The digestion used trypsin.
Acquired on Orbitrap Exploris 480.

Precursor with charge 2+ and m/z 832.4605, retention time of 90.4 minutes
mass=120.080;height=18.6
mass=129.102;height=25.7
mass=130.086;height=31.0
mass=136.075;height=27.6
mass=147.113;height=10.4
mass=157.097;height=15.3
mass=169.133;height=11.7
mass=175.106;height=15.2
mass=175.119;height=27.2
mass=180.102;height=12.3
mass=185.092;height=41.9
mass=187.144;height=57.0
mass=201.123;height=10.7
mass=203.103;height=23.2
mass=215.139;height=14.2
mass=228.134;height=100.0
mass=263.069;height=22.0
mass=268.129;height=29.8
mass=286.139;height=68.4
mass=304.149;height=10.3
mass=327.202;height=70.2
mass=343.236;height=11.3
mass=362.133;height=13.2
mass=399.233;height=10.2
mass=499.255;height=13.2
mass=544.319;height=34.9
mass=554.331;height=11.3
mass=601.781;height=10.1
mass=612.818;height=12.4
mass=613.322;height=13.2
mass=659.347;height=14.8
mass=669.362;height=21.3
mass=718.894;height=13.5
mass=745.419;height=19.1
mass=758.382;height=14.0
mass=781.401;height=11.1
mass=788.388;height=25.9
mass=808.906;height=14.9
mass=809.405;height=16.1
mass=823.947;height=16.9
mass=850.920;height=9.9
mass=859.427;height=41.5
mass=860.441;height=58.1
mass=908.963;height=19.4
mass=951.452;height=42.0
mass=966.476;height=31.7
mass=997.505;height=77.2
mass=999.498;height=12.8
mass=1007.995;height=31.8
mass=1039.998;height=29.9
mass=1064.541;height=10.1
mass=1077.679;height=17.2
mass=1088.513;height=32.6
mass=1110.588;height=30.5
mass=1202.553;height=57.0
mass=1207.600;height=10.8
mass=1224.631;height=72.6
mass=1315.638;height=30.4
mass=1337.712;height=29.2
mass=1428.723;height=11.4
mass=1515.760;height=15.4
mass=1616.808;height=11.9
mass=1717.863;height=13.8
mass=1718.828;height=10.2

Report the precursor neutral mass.
(m/z − 1.00728) × 2 = 1662.906 Da.

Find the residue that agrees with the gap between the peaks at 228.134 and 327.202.
The peaks are 99.068 apart, matching valine (V) with residue mass 99.068.

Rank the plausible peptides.
LNVINLHDELNTLR (confidence 99%)

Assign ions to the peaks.
175.12 y1
228.13 b2
327.20 b3
499.26 y8^2+
554.33 b5
612.82 y10^2+
613.32 y10^2+ isotope
669.36 y11^2+
718.89 y12^2+
745.42 y6
823.95 precursor-NH3^2+
860.44 y7
997.51 y8
1110.59 y9
1207.60 y10-NH3
1224.63 y10
1337.71 y11

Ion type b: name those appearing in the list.
b2, b3 and b5.

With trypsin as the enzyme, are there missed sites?
Zero missed sites.

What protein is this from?
B30.2/SPRY domain-containing protein (si:ch211-14a17.10, A0A8P4GA14), residues 759 to 772.

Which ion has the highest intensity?
The peak at m/z 228.134 is b2: the first 2 residues (LN), charge 1+.